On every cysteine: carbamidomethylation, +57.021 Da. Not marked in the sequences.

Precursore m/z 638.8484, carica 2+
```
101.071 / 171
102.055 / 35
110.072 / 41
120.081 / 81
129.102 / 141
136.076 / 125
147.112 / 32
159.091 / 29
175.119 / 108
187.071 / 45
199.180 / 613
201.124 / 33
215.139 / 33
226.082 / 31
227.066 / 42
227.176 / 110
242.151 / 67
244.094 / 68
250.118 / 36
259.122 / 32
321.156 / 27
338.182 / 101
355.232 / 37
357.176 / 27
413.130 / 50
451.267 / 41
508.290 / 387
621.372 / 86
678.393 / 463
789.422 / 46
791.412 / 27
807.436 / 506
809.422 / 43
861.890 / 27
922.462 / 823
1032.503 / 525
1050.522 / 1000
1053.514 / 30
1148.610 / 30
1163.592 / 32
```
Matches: {"IIQDEGLGLYR": "99%"}
Theoretical neutral mass: 1275.6823 Da | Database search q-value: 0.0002 | Stretches of unproven order: none
Ion assignments: 175.12: y1; 338.18: y2; 451.27: y3; 508.29: y4; 621.37: y5; 678.39: y6; 807.44: y7; 922.46: y8; 1050.52: y9; 227.18: b2; 355.23: b3; 321.16: y2-NH3; 789.42: y7-H2O; 1032.50: y9-H2O; 199.18: a2; 187.07: int(EG); 242.15: int(IQ); 244.09: int(QD); 357.18: int(IQD); 101.07: Imm-Q; 102.06: Imm-E; 136.08: Imm-Y

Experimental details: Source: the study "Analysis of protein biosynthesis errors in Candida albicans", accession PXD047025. Species of origin: Candida albicans. Experimental condition: strain: T0; genotype: wild type; material: cells; medium: YPD; time: exponential phase (OD 1.0-1.5). The protease here was trypsin. Instrument = Q Exactive.